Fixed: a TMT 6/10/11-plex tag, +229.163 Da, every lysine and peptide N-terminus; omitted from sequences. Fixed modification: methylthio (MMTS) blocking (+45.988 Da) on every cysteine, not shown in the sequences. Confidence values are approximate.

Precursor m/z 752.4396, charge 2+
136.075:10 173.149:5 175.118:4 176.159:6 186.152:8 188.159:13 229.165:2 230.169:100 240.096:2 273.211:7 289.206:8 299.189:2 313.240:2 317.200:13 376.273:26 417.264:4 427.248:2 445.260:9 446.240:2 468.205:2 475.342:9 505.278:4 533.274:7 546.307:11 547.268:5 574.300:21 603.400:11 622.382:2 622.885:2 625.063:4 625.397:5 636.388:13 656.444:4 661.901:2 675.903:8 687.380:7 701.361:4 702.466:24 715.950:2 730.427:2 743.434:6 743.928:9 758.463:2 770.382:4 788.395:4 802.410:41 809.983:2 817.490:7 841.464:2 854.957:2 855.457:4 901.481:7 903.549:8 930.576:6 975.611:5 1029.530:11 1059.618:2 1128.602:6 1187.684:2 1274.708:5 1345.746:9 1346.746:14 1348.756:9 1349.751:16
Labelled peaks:
  376.273 y1
  475.342 y2
  603.400 y3
  702.466 y4
  817.490 y5
  930.576 y6
  1059.618 y7
  1187.684 y8
  317.200 b1
  445.260 b2
  574.300 b3
  687.380 b4
  802.410 b5
  901.481 b6
  1029.530 b7
  1128.602 b8
  427.248 b2-H2O
  289.206 a1
  417.264 a2
  546.307 a3
  743.434 p-H2O++
  743.928 p-NH3++
  230.169 tag ion
Top hit: SQELDVQVK
Posterior probability: 0.99
PTMs: only the fixed ones; Chemical formula: C60[13C]8H116N14[15N]2O21; Monoisotopic mass: 1502.8710 Da; Precursor mass error: -4.2 ppm

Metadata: Organisms in this study: Mus musculus and Rattus norvegicus. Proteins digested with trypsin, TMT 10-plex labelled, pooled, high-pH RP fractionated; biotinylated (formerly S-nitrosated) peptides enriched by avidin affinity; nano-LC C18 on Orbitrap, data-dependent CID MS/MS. Digestion protease: trypsin. Recorded on Q Exactive HF.